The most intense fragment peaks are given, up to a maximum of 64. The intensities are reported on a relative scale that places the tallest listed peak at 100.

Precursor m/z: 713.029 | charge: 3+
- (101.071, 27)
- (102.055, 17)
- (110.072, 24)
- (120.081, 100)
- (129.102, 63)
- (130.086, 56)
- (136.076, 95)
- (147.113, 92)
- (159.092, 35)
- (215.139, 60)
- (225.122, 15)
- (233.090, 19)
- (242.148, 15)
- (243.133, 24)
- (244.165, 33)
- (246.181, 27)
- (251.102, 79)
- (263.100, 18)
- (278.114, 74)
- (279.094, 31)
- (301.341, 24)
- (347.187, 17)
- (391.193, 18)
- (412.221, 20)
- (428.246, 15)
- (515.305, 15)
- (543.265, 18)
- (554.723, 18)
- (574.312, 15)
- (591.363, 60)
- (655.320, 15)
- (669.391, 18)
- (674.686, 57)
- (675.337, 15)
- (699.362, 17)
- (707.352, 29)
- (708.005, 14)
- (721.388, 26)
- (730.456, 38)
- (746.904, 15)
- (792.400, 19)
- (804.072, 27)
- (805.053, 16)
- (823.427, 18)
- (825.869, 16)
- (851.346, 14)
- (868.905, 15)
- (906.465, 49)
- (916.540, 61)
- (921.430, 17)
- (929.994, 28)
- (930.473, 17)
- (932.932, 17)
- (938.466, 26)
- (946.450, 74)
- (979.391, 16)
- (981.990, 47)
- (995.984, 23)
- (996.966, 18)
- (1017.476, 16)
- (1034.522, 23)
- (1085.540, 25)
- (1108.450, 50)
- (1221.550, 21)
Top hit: DYADRETQELWSRLQVK
Confidence in the match: near certain, 99%
Formula: C93H145N27O31 | Intensity explained: 55% | Bonds covered: 9 of 16 | Protein match: Fructosamine-3-kinase (Fn3k, Q9ER35) | Organism: Mus musculus | Stretches of unproven order: A3-T7, Q8-E9, S12-R13, L14-Q15
Peak annotations:
- (101.071, 27) [immonium Q]
- (102.055, 17) [immonium E]
- (110.072, 24) [unknown]
- (120.081, 100) [unknown]
- (129.102, 63) [y1-H2O]
- (130.086, 56) [y1-NH3]
- (136.076, 95) [immonium Y]
- (147.113, 92) [y1]
- (159.092, 35) [immonium W]
- (215.139, 60) [internal EL-CO]
- (225.122, 15) [internal EL-H2O]
- (233.090, 19) [unknown]
- (242.148, 15) [internal LQ]
- (243.133, 24) [internal EL]
- (244.165, 33) [y4 2+]
- (246.181, 27) [y2]
- (251.102, 79) [a2]
- (263.100, 18) [unknown]
- (278.114, 74) [unknown]
- (279.094, 31) [b2]
- (301.341, 24) [unknown]
- (347.187, 17) [unknown]
- (391.193, 18) [unknown]
- (412.221, 20) [unknown]
- (428.246, 15) [unknown]
- (515.305, 15) [y8 2+]
- (543.265, 18) [unknown]
- (554.723, 18) [b9 2+]
- (574.312, 15) [unknown]
- (591.363, 60) [unknown]
- (655.320, 15) [unknown]
- (669.391, 18) [unknown]
- (674.686, 57) [y16 3+]
- (675.337, 15) [unknown]
- (699.362, 17) [unknown]
- (707.352, 29) [prec-NH3 3+]
- (708.005, 14) [unknown]
- (721.388, 26) [unknown]
- (730.456, 38) [y6]
- (746.904, 15) [unknown]
- (792.400, 19) [unknown]
- (804.072, 27) [unknown]
- (805.053, 16) [unknown]
- (823.427, 18) [unknown]
- (825.869, 16) [b13 2+]
- (851.346, 14) [b7]
- (868.905, 15) [unknown]
- (906.465, 49) [unknown]
- (916.540, 61) [y7]
- (921.430, 17) [unknown]
- (929.994, 28) [y15 2+]
- (930.473, 17) [unknown]
- (932.932, 17) [unknown]
- (938.466, 26) [unknown]
- (946.450, 74) [b15 2+]
- (979.391, 16) [unknown]
- (981.990, 47) [unknown]
- (995.984, 23) [b16 2+]
- (996.966, 18) [unknown]
- (1017.476, 16) [unknown]
- (1034.522, 23) [unknown]
- (1085.540, 25) [unknown]
- (1108.450, 50) [b9]
- (1221.550, 21) [b10]

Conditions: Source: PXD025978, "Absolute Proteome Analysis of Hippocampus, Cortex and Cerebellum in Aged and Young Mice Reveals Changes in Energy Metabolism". This sample is of Mus musculus origin. Conditions of this sample: strain: C57BL/10J; extract: SDS lysate, MED FASP LysC and trypsin digest. Digestion of the proteins employed trypsin. Acquisition: HCD on Q Exactive HF.